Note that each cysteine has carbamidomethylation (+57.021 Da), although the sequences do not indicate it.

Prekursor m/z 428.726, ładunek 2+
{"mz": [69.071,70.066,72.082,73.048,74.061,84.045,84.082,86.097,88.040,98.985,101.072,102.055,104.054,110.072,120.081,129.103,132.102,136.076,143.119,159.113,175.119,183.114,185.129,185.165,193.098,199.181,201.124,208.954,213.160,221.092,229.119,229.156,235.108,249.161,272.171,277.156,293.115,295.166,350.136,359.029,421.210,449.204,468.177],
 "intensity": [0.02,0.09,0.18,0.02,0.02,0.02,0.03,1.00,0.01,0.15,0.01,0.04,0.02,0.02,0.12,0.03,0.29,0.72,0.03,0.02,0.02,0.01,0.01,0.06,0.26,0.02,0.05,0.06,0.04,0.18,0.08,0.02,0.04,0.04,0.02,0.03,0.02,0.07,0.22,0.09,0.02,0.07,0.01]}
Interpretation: GYEVIYL
Probability correct: 0.95
Modified residues: none
Chemical formula: C42H61N7O12
Monoisotopic mass: 855.4378 Da
Intensity explained: 78%
Bond coverage: 5 of 6
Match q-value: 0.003
Species: Mus musculus
Measured neutral mass: 855.437 Da
Peptide ends: one end was not made by the enzyme
Order not fixed by the main ion series: G1-Y2
Annotated peaks:
72.082 → imm(V)
84.045 → imm(E-H2O)
86.097 → imm(L/I)
102.055 → imm(E)
132.102 → y1
136.076 → imm(Y)
185.165 → int(VI-CO)
193.098 → a2
201.124 → int(EV-CO)
213.160 → int(VI)
221.092 → b2
229.119 → int(EV)
277.156 → y2-H2O
293.115 → int(YE)
295.166 → y2
350.136 → b3
421.210 → a4
449.204 → b4

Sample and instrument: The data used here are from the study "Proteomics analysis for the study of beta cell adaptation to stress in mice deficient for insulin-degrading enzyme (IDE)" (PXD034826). Sample source (organism): Mus musculus. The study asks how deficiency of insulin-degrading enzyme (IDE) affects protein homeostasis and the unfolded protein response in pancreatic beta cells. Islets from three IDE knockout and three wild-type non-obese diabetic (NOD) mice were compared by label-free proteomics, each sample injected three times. Sample conditions: strain: NOD; material: pancreatic islets. Protease used: trypsin. What were the spectra measured on? timsTOF. Fragment peaks have been charge-reduced to 1+ wherever their charge could be determined.